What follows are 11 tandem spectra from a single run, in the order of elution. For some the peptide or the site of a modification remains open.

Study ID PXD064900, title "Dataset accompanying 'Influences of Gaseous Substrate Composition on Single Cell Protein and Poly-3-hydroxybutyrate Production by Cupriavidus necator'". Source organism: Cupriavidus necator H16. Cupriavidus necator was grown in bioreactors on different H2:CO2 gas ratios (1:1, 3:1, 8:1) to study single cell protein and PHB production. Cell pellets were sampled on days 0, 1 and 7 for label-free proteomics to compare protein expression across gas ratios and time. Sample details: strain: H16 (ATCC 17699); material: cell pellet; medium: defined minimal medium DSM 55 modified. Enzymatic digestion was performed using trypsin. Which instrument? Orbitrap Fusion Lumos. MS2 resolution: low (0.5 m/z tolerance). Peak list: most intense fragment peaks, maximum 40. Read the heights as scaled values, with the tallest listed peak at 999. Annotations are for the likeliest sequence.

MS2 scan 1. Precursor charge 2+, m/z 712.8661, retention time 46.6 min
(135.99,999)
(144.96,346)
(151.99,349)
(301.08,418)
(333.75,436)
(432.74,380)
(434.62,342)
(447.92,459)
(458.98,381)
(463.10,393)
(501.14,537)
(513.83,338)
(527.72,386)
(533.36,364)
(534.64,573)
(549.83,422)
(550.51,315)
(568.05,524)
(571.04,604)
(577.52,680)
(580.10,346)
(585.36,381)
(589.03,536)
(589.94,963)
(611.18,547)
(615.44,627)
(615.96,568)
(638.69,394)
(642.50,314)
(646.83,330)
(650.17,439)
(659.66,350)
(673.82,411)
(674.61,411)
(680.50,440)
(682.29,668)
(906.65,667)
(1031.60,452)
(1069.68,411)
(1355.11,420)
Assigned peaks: no ion series assigned
Top hit: unknown

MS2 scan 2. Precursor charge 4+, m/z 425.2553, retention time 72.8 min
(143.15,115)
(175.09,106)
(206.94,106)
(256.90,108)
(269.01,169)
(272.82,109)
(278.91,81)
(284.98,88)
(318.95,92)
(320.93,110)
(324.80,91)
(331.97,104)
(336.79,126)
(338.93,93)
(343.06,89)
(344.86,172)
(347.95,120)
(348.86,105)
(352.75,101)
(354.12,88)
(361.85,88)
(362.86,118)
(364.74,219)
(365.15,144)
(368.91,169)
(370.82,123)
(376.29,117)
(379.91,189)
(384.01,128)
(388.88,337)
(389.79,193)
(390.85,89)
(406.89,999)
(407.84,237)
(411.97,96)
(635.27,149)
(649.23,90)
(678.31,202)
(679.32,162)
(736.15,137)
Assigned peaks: no ion series assigned
Top hit: unidentified

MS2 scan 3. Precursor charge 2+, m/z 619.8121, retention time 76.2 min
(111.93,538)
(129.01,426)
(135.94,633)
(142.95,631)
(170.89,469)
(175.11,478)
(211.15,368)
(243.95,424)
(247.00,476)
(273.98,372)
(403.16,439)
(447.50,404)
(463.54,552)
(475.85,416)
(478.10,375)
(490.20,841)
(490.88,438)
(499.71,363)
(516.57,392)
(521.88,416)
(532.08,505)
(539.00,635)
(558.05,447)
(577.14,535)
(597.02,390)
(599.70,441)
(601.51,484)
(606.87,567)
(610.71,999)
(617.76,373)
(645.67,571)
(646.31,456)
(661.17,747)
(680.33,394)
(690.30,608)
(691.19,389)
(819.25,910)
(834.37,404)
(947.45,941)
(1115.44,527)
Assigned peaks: 135.94: immonium Y; 175.11: y1; 490.20: y4; 532.08: b4-17; 577.14: y5; 610.71: precursor-18^2; 690.30: y6; 819.25: y7; 947.45: y8
Top hit: QYQELSPAFR 98%

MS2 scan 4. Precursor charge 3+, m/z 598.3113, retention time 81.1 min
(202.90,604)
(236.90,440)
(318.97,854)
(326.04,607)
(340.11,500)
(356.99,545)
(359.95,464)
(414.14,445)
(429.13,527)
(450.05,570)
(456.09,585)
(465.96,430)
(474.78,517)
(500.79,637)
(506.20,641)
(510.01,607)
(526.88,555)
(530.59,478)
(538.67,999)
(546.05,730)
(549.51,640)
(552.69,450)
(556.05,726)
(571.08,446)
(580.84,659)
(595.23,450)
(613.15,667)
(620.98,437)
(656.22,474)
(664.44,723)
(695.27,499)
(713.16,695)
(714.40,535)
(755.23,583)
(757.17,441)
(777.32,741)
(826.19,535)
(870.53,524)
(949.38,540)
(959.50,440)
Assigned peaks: no ion series assigned
Top hit: not identified

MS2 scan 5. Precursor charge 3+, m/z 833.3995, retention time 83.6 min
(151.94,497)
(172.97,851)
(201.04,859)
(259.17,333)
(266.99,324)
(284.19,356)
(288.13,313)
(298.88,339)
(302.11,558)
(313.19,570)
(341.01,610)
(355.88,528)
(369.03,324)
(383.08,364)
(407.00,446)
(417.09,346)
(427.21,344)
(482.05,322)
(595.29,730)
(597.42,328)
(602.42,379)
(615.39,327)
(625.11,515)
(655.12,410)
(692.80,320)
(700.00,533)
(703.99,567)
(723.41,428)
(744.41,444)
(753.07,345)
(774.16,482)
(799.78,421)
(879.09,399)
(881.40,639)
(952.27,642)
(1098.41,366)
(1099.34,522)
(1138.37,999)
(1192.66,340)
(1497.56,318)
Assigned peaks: no ion series assigned
Top hit: none found

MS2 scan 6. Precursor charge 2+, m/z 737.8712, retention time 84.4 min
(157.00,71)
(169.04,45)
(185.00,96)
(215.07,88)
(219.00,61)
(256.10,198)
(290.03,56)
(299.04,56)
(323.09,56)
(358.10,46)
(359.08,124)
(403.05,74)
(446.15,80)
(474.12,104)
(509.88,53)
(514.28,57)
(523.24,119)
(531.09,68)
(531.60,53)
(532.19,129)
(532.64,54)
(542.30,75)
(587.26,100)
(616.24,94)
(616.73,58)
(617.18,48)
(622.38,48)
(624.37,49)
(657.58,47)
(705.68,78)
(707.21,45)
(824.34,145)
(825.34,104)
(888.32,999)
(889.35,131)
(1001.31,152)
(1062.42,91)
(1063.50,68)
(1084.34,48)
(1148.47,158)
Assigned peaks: 185.00: b2; 256.10: b3; 299.04: a4; 359.08: y3; 446.15: a5; 474.12: b5; 587.26: b6; 888.32: y8; 889.35: y8+i; 1001.31: y9; 1148.47: y10
Top hit: ALAAM(ox)LPDAM(ox)VPSR 70%

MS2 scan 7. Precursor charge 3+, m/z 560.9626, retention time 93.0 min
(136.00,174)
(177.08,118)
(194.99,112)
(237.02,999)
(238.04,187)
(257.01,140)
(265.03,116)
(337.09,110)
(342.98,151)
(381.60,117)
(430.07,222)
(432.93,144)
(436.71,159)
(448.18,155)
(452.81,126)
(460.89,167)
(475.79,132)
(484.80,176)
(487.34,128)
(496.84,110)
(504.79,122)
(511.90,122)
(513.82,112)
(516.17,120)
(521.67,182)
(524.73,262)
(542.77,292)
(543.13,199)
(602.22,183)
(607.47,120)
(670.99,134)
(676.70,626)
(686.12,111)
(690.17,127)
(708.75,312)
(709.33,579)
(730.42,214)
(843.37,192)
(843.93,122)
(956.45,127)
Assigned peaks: 136.00: immonium Y; 237.02: a2; 265.03: b2; 487.34: y5; 542.77: y10^2; 602.22: y6; 709.33: y14^2; 730.42: y7; 843.37: y8; 956.45: y9
Top hit: TYGM(ox)GAQILKDVGVGR 98%

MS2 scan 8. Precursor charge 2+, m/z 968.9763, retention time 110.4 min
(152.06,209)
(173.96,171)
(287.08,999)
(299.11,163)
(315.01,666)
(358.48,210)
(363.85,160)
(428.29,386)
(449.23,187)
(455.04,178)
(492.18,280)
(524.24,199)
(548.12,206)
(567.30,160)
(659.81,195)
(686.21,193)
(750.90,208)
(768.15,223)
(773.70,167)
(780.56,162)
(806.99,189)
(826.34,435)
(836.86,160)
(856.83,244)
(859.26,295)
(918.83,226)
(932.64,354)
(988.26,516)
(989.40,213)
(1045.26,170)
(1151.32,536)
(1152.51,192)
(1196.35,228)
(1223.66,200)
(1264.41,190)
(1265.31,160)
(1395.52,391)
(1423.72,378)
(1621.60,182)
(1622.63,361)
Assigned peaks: no ion series assigned
Top hit: no peptide assigned

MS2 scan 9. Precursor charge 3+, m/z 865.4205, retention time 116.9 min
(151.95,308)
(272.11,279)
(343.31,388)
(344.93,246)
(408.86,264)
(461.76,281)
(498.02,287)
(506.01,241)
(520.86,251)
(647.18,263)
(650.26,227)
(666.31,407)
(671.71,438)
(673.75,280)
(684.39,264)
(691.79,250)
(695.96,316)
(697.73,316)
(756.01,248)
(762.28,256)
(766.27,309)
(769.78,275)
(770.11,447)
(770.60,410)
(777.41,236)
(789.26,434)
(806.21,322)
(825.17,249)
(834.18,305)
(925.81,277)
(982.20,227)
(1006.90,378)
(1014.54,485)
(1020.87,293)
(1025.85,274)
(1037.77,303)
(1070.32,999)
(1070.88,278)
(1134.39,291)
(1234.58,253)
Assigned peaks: no ion series assigned
Top hit: not identified

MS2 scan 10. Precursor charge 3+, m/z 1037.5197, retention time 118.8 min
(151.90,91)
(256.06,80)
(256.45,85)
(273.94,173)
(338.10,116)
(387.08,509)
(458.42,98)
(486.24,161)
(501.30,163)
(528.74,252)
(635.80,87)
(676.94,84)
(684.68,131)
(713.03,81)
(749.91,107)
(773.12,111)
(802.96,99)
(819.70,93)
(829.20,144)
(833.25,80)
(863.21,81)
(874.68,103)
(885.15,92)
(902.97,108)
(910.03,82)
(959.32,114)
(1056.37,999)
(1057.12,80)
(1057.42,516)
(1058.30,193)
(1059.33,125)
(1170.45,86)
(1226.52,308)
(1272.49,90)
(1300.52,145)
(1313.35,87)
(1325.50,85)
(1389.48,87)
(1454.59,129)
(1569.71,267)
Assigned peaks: 256.06: b3-18; 273.94: b3; 338.10: y2; 387.08: b4; 486.24: b5; 501.30: y3; 528.74: y9^2; 829.20: b16^2; 833.25: y15-17^2; 959.32: y8; 1056.37: y9; 1226.52: y11; 1313.35: y24^2; 1325.50: y12; 1454.59: y13
Top hit: DSALVPTKGPYTQANLEVGLPGGDTQYYR 85%

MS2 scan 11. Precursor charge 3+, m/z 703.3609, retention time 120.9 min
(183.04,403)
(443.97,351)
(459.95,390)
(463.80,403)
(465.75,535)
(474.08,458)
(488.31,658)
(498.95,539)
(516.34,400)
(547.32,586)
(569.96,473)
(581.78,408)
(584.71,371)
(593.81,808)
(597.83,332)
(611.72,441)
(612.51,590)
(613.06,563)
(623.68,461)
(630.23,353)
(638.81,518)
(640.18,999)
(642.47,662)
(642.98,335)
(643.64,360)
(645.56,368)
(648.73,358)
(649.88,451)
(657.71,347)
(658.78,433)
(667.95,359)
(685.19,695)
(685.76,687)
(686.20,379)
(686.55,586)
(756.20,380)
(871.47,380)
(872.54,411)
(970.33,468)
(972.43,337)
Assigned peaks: no ion series assigned
Top hit: no confident match